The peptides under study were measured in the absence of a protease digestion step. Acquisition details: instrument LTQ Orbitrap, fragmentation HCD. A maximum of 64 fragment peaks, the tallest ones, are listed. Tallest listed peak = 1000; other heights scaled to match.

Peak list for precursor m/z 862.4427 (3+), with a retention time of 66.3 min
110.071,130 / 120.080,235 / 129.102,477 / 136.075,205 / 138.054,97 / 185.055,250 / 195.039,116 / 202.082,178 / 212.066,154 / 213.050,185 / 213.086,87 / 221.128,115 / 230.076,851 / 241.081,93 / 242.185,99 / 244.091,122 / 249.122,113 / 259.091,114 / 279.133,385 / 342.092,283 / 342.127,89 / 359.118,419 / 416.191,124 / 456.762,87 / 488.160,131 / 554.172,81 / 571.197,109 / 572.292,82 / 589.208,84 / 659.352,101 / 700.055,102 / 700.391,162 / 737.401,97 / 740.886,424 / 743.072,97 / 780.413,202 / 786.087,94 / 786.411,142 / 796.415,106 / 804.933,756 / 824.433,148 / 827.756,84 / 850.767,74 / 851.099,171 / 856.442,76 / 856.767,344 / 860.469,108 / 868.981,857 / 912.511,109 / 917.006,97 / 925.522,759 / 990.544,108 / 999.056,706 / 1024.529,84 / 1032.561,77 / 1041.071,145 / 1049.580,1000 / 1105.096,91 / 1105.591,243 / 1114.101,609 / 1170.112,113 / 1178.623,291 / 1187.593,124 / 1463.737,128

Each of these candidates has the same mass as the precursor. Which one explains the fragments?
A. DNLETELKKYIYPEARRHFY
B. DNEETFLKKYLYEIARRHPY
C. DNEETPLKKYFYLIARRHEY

Best fit: B
Tally of matched b and y ions: 2 for A, 18 for B and 8 for C.

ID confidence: secure, 99%
Marked peaks: 1049.580: y16^2+ | 868.981: y13^2+ | 230.076: b2 | 925.522: y14^2+ | 804.933: y12^2+ | 999.056: y15^2+ | 1114.101: y17^2+ | 740.886: y11^2+ | 359.118: b3 | 279.133: y2 | 856.767: precursor-NH3^3+ | 1178.623: y18^2+ | 342.092: b3-NH3 | 1105.591: y17-NH3^2+ | 120.080: F immonium | 136.075: Y immonium | 213.050: b2-NH3 | 202.082: a2 | 212.066: b2-H2O | 1041.071: y16-NH3^2+ | 488.160: b4 | 110.071: H immonium | 1463.737: y11-NH3 | 1187.593: y9-NH3 | 416.191: y3 | 244.091: NE internal | 221.128: TF-CO internal | 259.091: EE internal | 1170.112: y18-NH3^2+ | 249.122: TF internal | 571.197: b5-H2O | 912.511: y7 | 860.469: y13-NH3^2+ | 990.544: y15-NH3^2+ | 796.415: y12-NH3^2+ | 659.352: y10^2+ | 242.185: LK internal | 743.072: y17^3+ | 917.006: y14-NH3^2+ | 786.087: y18^3+ | 241.081: EE-H2O internal | 1105.096: y17-H2O^2+ | 456.762: y7^2+ | 1024.529: y8-NH3 | 589.208: b5 | 572.292: y4 | 856.442: precursor-H2O^3+